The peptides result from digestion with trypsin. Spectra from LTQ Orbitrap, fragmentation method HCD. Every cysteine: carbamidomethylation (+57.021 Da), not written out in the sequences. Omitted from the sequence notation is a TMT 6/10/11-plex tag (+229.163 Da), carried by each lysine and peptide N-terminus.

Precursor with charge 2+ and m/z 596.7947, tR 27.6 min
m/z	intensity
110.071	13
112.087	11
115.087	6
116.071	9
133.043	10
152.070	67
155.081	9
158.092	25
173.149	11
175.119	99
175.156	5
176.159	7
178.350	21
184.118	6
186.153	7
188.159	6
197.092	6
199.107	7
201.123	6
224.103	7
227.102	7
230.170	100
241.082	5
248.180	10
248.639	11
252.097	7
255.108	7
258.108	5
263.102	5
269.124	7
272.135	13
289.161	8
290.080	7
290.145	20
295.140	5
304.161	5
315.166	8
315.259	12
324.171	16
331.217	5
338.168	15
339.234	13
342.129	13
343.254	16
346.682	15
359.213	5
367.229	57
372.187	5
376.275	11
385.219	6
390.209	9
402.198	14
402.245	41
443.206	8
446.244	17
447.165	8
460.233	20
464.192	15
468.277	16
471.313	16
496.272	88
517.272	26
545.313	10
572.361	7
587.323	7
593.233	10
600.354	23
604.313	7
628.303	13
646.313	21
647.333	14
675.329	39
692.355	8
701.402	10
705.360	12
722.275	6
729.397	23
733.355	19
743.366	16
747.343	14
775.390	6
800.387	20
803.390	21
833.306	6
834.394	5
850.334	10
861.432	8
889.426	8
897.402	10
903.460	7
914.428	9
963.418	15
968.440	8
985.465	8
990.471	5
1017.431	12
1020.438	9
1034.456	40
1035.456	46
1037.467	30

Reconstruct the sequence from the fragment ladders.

The precursor, m/z 596.7947 with charge state 2+, has neutral mass 1191.575 Da.

y ladder from the C-terminus, baseline water + proton = 19.018:
y1 175.119: +156.101 = R
y2 304.161: +129.042 = E
y3 464.192: +160.031 = C(+57.02)
y4 593.233: +129.041 = E
y5 722.275: +129.042 = E
y6 850.334: +128.059 = Q
From the last y ion up to MH+: 342.25 = L/I with the terminal +229.16

The b series is read from the N-terminus and starts from a proton (1.007):
b1 343.254: +342.247 = L/I with the terminal +229.16
b2 471.313: +128.059 = Q
b3 600.354: +129.041 = E
b4 729.397: +129.043 = E
b5 889.426: +160.029 = C(+57.02)
From the last b ion to the whole peptide (MH+ - H2O): 285.15 = possibly E + R, or V + W

Peptide match LQEECER; calc. mass 1191.576 Da. The masses do not tell L from I, so that choice is not read from the ladders.

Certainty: near certain, 99%
Explained peaks:
175.119 → y1
304.161 → y2
464.192 → y3
593.233 → y4
722.275 → y5
850.334 → y6
343.254 → b1
471.313 → b2
600.354 → b3
729.397 → b4
889.426 → b5
158.092 → y1-NH3
447.165 → y3-NH3
833.306 → y6-NH3
315.259 → a1
572.361 → a3
701.402 → a4
861.432 → a5
112.087 → immonium R-NH3
133.043 → immonium C(cam)
230.170 → whole tag